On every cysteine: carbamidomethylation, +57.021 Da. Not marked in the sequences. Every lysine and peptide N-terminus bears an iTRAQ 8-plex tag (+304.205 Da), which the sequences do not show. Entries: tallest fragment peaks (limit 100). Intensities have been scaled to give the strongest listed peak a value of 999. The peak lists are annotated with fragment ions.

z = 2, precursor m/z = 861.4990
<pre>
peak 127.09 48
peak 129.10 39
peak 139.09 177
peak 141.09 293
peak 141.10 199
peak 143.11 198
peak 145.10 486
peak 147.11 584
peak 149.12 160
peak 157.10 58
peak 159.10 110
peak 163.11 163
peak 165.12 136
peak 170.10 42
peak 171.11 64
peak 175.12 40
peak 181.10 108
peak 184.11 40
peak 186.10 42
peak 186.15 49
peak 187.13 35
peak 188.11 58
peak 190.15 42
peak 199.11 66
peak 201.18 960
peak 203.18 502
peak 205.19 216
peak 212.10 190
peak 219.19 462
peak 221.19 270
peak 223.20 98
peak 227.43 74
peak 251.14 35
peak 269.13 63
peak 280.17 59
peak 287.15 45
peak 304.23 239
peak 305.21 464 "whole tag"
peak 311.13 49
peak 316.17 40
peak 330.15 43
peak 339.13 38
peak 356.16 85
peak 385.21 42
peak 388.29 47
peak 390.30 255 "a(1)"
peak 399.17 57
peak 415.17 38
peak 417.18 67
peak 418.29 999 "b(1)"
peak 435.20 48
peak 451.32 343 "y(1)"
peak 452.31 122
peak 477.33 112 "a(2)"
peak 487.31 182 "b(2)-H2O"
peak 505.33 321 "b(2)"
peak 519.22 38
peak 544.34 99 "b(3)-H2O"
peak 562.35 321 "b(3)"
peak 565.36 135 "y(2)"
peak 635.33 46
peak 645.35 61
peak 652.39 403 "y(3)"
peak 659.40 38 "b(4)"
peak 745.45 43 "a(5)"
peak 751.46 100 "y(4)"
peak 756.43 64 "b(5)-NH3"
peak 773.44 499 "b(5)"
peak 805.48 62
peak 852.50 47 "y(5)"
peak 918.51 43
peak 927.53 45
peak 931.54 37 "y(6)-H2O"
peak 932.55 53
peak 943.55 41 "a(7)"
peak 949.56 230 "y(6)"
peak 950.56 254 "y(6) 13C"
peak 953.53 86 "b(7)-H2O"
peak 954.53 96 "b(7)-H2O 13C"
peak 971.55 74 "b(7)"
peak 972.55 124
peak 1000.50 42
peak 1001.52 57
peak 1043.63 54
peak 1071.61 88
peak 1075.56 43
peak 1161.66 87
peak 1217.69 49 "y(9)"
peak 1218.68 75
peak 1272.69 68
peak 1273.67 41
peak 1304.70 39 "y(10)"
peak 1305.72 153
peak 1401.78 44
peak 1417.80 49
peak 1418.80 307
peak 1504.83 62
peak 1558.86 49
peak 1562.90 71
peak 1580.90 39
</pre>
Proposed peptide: LSGPNPTVSNK
Confidence: high
Elemental formula: C61[13C]14H128N20[15N]2O23; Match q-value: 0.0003

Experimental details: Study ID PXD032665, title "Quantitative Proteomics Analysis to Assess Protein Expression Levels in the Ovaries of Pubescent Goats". The analysed material came from Capra hircus. Ovarian proteins extracted, trypsin digested, iTRAQ labelled and pooled; Easy-nLC 1200 C18 nano-LC (60 min gradient) coupled to Orbitrap Exploris 480, nano-ESI positive, data-dependent acquisition with HCD. Proteolysis was carried out with trypsin.